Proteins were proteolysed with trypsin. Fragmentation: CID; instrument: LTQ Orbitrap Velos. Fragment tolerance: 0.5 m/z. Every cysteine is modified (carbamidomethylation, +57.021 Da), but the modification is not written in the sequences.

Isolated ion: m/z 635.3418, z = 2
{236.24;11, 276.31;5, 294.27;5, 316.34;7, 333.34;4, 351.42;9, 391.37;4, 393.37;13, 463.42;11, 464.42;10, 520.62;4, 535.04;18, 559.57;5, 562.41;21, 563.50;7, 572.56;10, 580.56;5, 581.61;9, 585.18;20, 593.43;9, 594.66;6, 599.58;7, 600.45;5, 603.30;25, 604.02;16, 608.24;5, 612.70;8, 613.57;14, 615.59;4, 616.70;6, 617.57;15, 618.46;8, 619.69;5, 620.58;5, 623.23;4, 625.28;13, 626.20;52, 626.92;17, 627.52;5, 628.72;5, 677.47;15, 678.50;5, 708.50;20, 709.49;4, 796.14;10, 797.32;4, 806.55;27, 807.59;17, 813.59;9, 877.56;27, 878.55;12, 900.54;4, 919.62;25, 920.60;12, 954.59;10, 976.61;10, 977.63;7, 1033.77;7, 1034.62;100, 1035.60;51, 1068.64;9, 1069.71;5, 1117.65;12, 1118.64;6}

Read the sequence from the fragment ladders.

The precursor sits at m/z 635.3418 with charge 2+, so the neutral mass is 1268.669 Da.

The y-ion series, read from the C-terminus, with a start of 19.018 (water plus a proton):
y2 316.34: +297.32 = possibly C(+57.02) + H (order not shown)
y3 463.42: +147.08 = F
y4 562.41: +98.99 = V
y5 677.47: +115.06 = D
y6 806.55: +129.08 = E
y7 919.62: +113.07 = L/I
y8 1034.62: +115.00 = D
Remaining mass between the last y ion and MH+: 235.06 = residues not identified by this step

The b series goes from the N-terminus, and its starting value is a proton (1.007):
b? 236.24: +235.23 = residues not identified by this step
b? 351.42: +115.18 = D
b? 464.42: +113.00 = L/I
b? 593.43: +129.01 = E
b? 708.50: +115.07 = D
b? 954.59: +246.09 = possibly D + M, or F + V, or M(+15.99) + V (order not shown)
b? 1117.65: +163.06 = Y
Going from the last b ion to the whole peptide (MH+ minus water): 134.02 = residues not identified by this step

Together the steps give {235.23}DLEDVFY{134.02}, with each open stretch written as its mass. I and L are not distinguished.

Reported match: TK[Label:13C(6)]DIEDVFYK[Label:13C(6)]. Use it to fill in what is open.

- TK[Label:13C(6)]: calculated 235.163, observed 235.23
- K[Label:13C(6)]: calculated 134.115, observed 134.02
The peptide's calculated mass is 1268.669 Da.

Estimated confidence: secure, 99%
Fragment matches: 236.24 [b2] | 316.34 [y2] | 333.34 [b3-H2O] | 351.42 [b3] | 463.42 [y3] | 464.42 [b4] | 562.41 [y4] | 563.50 [y4 isotope] | 585.18 [y9++] | 593.43 [b5] | 626.20 [p-H2O++] | 677.47 [y5] | 678.50 [y5 isotope] | 708.50 [b6] | 709.49 [b6 isotope] | 806.55 [y6] | 919.62 [y7] | 920.60 [y7 isotope] | 954.59 [b8] | 1034.62 [y8] | 1035.60 [y8 isotope] | 1117.65 [b9] | 1118.64 [b9 isotope]